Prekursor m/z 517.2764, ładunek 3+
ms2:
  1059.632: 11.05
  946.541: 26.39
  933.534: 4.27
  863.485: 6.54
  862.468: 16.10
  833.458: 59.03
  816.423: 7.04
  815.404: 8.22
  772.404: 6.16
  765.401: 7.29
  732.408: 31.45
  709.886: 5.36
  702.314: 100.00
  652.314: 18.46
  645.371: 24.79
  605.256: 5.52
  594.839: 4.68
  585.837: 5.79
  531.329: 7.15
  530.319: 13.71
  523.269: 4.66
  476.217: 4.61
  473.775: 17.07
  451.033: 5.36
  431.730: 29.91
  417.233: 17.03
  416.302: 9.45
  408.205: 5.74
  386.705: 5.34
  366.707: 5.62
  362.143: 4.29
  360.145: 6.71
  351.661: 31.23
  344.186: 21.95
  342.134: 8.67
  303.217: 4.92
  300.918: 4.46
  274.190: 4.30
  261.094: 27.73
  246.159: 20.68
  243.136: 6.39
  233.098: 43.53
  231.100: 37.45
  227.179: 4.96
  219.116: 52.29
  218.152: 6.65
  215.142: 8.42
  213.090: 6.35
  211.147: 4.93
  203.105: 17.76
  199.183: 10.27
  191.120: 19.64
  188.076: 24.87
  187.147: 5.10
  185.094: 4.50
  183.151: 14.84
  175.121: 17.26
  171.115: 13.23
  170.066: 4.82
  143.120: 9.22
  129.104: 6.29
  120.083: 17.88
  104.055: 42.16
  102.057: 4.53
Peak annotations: y(1) (175.121); y(2) (303.217); y(3) (416.302); y(4) (531.329); y(5) (645.371); y(6) (732.408); y(6)(2+) (366.707); y(7) (833.458); y(7)(2+) (417.233); y(8) (946.541); y(8)(2+) (473.775); y(9) (1059.632); y(9)(2+) (530.319); y(10)(2+) (594.839); y(12)(2+) (709.886); b(2) (261.094); b(3) (362.143); y(7)-NH3 (816.423); y(10)-H2O(2+) (585.837); a(2) (233.098); int ETE-H2O (342.134); int TEL (344.186); int ETE (360.145); imm(E) (102.057); imm(M) (104.055)
Best candidate: METELLTSNDIKR - secure, 99%
Modifications: none
Explained intensity: 43%
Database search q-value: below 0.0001
From protein: Threonylcarbamoyl-AMP synthase (KII88_08925, A0AB35G1F5)
Location: 1-13
Species: Leuconostoc gelidum
Precursor neutral mass: 1548.807 Da
Probably co-isolated: FAIPEDDAR (2+, m/z 517.26): b(2) (219.116); y(2) (246.159); y(4) (476.217); y(5) (605.256); y(6) (702.314); y(7) (815.404)

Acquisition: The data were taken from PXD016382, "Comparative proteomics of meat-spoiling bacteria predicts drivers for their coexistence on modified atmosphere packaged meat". Recorded for this sample: material: bacterial cells; medium: meat simulation medium; time: exponential growth phase. Enzymatic digestion was performed using trypsin. Peptides were fragmented with HCD and the spectra were recorded on Q Exactive HF-X.